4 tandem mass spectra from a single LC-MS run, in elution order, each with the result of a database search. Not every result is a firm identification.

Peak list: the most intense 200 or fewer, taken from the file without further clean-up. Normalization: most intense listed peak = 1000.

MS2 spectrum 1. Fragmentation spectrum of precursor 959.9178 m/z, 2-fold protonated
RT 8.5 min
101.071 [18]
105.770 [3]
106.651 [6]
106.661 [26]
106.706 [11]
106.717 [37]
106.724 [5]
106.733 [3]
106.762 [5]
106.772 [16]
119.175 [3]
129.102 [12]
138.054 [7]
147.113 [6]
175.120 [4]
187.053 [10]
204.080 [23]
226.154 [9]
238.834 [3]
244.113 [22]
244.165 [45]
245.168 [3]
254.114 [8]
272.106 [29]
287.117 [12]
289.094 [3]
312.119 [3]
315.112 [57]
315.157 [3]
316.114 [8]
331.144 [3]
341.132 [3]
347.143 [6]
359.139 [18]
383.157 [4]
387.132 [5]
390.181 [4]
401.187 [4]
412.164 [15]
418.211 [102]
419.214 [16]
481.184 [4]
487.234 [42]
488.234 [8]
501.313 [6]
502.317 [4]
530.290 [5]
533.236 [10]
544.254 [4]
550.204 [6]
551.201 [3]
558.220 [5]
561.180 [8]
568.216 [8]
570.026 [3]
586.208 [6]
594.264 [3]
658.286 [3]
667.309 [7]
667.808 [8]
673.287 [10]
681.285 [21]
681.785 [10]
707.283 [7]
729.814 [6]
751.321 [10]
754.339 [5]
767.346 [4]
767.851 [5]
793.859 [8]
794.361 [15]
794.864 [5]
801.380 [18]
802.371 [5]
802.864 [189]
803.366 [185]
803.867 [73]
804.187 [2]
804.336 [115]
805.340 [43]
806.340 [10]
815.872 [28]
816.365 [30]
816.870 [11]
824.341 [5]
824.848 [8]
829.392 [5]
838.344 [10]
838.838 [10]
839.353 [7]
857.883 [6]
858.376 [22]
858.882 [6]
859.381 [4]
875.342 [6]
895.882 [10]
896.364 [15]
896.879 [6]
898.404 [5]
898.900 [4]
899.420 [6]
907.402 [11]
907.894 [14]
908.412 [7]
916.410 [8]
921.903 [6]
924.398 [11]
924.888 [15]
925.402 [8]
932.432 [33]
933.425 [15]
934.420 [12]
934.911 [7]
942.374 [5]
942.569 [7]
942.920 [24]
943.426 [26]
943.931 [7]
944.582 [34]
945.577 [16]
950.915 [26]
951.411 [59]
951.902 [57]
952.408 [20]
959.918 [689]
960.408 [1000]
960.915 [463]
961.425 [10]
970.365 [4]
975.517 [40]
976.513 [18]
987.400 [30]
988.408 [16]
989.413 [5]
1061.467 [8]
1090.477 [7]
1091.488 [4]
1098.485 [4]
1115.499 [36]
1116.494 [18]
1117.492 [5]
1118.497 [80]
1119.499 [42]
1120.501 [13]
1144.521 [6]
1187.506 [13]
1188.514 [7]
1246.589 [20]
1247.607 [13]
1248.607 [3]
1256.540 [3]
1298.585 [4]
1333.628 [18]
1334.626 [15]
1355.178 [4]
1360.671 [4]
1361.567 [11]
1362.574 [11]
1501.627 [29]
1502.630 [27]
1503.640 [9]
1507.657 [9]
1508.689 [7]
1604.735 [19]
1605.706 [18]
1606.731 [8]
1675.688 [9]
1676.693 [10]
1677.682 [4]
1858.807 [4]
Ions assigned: -
Proposed peptides: unassigned

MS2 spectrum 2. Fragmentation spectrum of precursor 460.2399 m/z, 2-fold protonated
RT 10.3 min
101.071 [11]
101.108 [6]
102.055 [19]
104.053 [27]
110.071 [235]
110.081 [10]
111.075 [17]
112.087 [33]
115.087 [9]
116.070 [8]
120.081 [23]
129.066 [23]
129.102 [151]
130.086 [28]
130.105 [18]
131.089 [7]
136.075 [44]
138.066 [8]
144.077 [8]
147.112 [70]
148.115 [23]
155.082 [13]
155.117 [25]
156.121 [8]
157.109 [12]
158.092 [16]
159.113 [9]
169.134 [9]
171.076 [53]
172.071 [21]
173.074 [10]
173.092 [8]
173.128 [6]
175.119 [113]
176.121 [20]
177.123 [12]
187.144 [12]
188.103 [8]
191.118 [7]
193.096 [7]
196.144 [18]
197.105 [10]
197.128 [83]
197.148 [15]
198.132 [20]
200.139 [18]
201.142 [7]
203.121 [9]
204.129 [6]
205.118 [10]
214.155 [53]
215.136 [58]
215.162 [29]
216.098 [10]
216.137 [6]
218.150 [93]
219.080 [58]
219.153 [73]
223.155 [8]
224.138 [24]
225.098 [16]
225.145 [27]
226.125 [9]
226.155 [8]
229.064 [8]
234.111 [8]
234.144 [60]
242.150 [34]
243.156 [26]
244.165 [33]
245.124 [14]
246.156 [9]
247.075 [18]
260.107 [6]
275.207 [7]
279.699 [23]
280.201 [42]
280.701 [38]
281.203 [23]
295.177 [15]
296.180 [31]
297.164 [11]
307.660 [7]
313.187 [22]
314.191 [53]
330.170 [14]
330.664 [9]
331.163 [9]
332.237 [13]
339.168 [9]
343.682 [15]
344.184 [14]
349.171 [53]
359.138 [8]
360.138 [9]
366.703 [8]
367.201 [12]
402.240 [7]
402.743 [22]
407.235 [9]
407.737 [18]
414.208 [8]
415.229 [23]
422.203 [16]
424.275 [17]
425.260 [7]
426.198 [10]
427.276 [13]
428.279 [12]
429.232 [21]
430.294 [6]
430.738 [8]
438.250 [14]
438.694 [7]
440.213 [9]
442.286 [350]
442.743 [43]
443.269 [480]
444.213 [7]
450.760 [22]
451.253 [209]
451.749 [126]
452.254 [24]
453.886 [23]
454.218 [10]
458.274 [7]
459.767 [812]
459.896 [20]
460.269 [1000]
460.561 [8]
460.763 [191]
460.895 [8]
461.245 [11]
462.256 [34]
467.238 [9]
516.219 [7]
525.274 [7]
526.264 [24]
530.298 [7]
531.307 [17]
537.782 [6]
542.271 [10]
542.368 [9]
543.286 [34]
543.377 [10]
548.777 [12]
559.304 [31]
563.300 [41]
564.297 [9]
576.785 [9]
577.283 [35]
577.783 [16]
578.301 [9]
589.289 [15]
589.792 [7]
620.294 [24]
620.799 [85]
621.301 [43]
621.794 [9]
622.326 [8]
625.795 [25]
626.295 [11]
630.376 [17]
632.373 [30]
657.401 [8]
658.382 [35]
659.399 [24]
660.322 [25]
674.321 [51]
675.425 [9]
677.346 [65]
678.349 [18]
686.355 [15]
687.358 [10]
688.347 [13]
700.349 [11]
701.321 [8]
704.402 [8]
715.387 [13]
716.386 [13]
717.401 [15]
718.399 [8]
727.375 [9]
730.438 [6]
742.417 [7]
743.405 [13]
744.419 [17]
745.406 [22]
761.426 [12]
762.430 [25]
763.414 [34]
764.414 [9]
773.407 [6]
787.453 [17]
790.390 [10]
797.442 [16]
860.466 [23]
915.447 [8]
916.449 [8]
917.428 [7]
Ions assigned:
147.112 y1
234.144 y2
349.171 y3
462.256 y4
563.300 y5
677.346 y6
129.102 y1-H2O
130.086 y1-NH3
216.137 y2-H2O
331.163 y3-H2O
660.322 y6-NH3
330.170 y6-H2O^2
330.664 y6-NH3^2
773.407 y7-NH3
339.168 b3-H2O
440.213 b4-H2O
102.055 a1
215.136 a2
101.108 imm K
130.105 y1-H2O iso1
131.089 y1-NH3 iso1
678.349 y6 iso1
Proposed peptides:
1. EINTIDSK (90%)
Monoisotopic mass: 918.4658 Da
Cleavages seen: 6 of 7
Protein match: Type II secretion system protein E (Amuc_1585, B2ULL8)

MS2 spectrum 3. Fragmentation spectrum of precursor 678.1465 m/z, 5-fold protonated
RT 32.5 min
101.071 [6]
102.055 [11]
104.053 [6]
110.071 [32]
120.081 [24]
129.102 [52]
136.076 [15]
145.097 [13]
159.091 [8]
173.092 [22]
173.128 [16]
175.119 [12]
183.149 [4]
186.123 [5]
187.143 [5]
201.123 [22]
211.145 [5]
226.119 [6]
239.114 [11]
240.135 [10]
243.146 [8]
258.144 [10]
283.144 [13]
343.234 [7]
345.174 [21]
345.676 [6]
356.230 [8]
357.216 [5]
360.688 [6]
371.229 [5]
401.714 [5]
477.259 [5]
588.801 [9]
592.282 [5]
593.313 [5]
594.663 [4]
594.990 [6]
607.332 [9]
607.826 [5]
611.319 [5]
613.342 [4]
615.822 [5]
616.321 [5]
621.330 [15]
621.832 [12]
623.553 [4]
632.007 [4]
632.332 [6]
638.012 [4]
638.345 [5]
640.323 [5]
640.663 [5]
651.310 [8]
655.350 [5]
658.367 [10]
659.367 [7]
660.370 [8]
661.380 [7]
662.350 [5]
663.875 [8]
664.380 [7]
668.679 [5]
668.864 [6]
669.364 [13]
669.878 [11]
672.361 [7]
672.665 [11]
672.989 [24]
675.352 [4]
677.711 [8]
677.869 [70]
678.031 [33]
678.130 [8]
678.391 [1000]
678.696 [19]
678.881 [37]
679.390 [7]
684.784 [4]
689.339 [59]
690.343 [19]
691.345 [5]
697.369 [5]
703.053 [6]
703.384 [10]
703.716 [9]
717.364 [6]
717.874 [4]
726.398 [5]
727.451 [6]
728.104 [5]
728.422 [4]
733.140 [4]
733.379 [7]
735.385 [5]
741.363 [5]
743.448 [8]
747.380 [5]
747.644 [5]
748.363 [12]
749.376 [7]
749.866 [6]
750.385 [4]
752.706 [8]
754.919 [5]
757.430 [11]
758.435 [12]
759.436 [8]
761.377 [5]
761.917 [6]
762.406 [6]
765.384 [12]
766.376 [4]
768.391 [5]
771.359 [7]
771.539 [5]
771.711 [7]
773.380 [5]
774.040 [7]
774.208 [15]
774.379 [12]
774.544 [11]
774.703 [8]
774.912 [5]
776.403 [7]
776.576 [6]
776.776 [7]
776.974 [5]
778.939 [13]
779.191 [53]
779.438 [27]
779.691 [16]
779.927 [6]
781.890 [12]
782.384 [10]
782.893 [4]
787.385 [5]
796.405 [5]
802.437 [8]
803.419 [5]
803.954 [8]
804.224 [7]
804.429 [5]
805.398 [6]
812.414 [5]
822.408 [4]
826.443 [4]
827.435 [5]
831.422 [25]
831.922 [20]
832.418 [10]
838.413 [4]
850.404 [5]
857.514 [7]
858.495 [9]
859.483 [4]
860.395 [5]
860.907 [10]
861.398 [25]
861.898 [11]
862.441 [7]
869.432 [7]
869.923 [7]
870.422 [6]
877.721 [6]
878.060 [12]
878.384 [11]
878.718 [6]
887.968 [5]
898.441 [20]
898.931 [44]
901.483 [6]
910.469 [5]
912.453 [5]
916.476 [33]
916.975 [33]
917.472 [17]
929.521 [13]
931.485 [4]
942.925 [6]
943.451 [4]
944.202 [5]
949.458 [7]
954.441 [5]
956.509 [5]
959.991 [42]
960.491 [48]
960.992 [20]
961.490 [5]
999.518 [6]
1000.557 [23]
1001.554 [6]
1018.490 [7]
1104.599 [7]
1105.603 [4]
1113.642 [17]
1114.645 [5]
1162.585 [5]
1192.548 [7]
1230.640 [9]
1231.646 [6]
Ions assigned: -
Proposed peptides: unidentified

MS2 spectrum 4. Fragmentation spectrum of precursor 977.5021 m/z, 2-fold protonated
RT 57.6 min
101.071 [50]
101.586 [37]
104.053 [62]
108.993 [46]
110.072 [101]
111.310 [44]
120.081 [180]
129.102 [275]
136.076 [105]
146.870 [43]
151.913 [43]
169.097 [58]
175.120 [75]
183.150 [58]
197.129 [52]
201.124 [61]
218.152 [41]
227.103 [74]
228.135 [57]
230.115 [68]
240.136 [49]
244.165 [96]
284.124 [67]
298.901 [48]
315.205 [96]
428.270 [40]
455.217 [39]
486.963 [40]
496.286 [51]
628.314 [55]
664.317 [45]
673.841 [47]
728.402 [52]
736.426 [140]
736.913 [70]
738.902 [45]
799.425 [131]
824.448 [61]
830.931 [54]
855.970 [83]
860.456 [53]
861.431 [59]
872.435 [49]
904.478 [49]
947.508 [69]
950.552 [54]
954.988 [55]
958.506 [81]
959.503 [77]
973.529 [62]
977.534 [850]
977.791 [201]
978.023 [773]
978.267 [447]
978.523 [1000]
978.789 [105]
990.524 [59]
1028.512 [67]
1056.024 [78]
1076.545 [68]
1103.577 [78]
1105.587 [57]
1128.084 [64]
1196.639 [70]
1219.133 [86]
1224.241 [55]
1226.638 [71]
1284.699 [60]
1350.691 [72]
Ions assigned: -
Proposed peptides: unknown

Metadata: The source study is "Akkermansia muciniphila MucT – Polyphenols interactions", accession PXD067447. Species sampled: Akkermansia muciniphila ATCC BAA-835. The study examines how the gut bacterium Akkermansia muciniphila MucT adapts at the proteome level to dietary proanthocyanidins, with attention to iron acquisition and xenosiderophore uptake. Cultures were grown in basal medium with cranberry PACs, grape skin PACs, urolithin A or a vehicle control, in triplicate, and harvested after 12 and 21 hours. Protease for the digest: trypsin. Instrument used: Orbitrap Exploris 480. Fragmentation used: HCD.